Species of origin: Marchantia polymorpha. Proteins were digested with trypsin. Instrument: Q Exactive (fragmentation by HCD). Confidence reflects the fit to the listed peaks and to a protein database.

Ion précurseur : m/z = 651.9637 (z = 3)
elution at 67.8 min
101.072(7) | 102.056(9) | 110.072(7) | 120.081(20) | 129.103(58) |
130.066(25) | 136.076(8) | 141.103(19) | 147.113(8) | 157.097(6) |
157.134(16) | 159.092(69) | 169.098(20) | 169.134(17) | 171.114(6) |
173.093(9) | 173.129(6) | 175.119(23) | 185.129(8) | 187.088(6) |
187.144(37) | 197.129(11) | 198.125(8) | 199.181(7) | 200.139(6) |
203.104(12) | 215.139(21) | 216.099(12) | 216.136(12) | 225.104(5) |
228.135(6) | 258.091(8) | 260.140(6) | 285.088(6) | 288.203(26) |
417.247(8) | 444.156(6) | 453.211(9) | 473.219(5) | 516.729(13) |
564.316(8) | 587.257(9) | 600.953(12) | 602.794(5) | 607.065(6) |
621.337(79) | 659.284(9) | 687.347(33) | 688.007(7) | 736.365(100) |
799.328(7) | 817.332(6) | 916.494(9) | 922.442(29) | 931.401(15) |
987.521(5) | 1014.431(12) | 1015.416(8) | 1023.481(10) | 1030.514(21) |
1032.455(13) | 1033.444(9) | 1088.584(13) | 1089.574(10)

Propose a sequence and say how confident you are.
KSPC(+57.02)GEGTNTWDGFELR
Reliability: 99%
Lower-ranked matches: none found

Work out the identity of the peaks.
102.056: Imm-E, 120.081: Imm-F, 157.097: b3++, 159.092: Imm-W, 175.119: y1, 198.125: b2-H2O, 216.099: int TN, 216.136: b2, 258.091: int PC(+57.02), 288.203: y2, 417.247: y3, 444.156: int PC(+57.02)GE, 453.211: y7-NH3++, 473.219: b4, 516.729: b10++, 564.316: y4, 621.337: y5, 659.284: b6, 736.365: y6, 922.442: y7, 931.401: b9, 1014.431: b10-H2O, 1015.416: b10-NH3, 1032.455: b10

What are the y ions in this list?
y1, y2, y3, y4, y5, y6 and y7.

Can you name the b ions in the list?
b2, b3, b4, b6, b9 and b10.

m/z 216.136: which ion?
What appears at m/z 216.136 is b2, namely the first 2 residues (KS), charge 1+.

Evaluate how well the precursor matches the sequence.
The deviation from the calculated m/z of 651.9635 is +0.3 ppm.